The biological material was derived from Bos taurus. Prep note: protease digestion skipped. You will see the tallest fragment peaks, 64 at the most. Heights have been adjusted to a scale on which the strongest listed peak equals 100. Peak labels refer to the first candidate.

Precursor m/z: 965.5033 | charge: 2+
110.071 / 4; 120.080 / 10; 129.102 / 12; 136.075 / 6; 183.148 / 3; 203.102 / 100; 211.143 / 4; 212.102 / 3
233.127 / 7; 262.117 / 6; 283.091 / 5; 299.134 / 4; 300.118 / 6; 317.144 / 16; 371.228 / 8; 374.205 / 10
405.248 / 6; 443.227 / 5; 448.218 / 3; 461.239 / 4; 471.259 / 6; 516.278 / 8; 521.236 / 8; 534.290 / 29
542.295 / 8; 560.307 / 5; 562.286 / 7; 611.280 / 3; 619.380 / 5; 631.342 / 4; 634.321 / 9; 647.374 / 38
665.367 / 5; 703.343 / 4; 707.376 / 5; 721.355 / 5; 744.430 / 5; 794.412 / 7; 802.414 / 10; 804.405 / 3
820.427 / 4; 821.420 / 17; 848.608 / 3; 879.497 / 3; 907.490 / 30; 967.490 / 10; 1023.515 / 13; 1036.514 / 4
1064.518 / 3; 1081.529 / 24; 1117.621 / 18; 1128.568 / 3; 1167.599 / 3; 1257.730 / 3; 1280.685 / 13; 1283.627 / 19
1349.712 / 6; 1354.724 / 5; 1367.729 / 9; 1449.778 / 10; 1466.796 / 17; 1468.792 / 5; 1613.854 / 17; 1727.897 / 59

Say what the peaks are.
y2 +PS (203.102), y3 +N (317.144), y9 (1023.515), y11 +PY (1283.627), b3 +IEK (371.228), b4 +Y (534.290), b5 +I (647.374), b6 +P (744.430), b7 +Y (907.490), b9 +PL (1117.621), b10 +Y (1280.685), b11 +S (1367.729), b12 +V (1466.796), b13 +F (1613.854), b14 +N (1727.897), y3-H2O (299.134), y3-NH3 (300.118), b4-H2O (516.278), b11-H2O (1349.712), a5 (619.380), a7 (879.497), internal IP-CO (183.148), internal IP (211.143), internal NP (212.102), internal FN (262.117), internal YIP (374.205), internal KYI (405.248), internal SVFN (448.218), internal PLYS (461.239), internal IPYP (471.259), internal PLYSV (560.307), internal PYPLY (634.321), internal PLYSVF (707.376), internal PYPLYS (721.355), imm F (120.080), imm Y (136.075)

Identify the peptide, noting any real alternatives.
IEKYIPYPLYSVFNPS
Confidence: very high
Close rivals: none found